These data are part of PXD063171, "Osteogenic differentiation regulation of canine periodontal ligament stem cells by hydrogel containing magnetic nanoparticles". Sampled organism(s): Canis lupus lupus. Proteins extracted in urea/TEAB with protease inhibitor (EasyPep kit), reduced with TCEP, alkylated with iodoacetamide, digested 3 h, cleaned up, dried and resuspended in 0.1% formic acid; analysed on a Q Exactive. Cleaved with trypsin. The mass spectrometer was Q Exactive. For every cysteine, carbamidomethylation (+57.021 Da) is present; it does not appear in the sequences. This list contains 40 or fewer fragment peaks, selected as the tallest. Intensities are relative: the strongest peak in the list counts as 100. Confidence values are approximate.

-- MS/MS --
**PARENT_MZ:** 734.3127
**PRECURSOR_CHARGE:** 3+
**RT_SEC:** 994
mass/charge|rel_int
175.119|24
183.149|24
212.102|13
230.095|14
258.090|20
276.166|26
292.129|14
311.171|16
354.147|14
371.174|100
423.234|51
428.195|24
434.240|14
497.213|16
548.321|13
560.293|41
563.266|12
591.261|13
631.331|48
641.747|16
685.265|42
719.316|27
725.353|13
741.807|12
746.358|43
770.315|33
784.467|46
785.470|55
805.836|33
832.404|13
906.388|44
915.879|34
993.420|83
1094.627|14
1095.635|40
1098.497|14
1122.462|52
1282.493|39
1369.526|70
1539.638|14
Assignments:
  175.12 y1 +R
  276.17 y2 +T
  423.23 y3 +F
  560.29 y4 +H
  631.33 y5 +A
  746.36 y6 +D
  906.39 y7 +C
  993.42 y8 +S
  497.21 y8(2+)
  1122.46 y9 +E
  1282.49 y10 +C
  641.75 y10(2+)
  1369.53 y11 +S
  685.27 y11(2+)
  741.81 y12(2+) +L
  1539.64 y13 +G
  770.32 y13(2+)
  805.84 y14(2+) +A
  915.88 y16(2+) +GY
  258.09 b2 +CP
  371.17 b3 +I
  428.20 b4 +G
  591.26 b5 +Y
  719.32 b7 +AG
  832.40 b8 +L
  230.10 a2
  563.27 a5
  292.13 int. GYA
Rank 1: CPIGYAGLSCESCDAHFTR
ID confidence: confident
Modifications: only the fixed ones
Molecular formula: C91H137N27O31S3
Theoretical neutral mass: 2199.9136 Da
Neutral mass: 2199.916 Da
Stretches of unproven order: C1-P2